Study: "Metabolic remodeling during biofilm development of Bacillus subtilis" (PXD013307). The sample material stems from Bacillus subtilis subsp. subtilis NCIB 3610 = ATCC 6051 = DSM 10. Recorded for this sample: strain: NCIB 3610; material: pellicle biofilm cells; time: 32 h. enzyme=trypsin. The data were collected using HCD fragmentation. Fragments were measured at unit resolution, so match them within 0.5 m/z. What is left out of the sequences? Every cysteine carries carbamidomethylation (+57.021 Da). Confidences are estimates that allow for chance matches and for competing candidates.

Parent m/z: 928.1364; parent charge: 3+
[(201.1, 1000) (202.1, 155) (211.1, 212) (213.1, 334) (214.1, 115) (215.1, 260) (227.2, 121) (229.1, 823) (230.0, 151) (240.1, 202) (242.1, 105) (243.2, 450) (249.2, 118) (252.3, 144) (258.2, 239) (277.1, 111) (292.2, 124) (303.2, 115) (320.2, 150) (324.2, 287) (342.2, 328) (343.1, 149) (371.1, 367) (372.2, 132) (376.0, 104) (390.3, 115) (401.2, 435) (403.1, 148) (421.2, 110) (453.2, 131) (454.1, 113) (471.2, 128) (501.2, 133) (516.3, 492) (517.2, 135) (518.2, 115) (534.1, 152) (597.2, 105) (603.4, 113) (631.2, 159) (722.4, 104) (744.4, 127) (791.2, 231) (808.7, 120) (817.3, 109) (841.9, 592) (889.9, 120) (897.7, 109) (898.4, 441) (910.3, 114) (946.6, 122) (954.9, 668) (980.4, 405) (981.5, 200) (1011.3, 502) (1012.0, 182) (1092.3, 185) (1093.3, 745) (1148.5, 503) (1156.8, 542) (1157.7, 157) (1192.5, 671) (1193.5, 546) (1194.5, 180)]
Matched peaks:
- 401.2: y3
- 516.3: y4
- 817.3: y6
- 980.4: y7
- 1192.5: y9
- 722.4: y11++
- 954.9: y15++
- 1011.3: y16++
- 1156.8: y18++
- 229.1: b2
- 342.2: b3
- 471.2: b4
- 324.2: b3-H2O
- 453.2: b4-H2O
- 201.1: a2
- 517.2: y4 isotope
- 981.5: y7 isotope
- 1193.5: y9 isotope
Best candidate: EVLEQYLLLTHNHPDYWDDLLR
Estimated probability: 0.99
Also possible: none found
Molecular formula: C128H188N32O38
Calculated mass: 2781.3762 Da
Matched intensity: 45%
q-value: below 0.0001
Organism: Bacillus subtilis
Order not shown by the fragments: E1-V2, Q5-Y6, L8-H11, N12-H13, P14-D15, W17-D18, L20-R22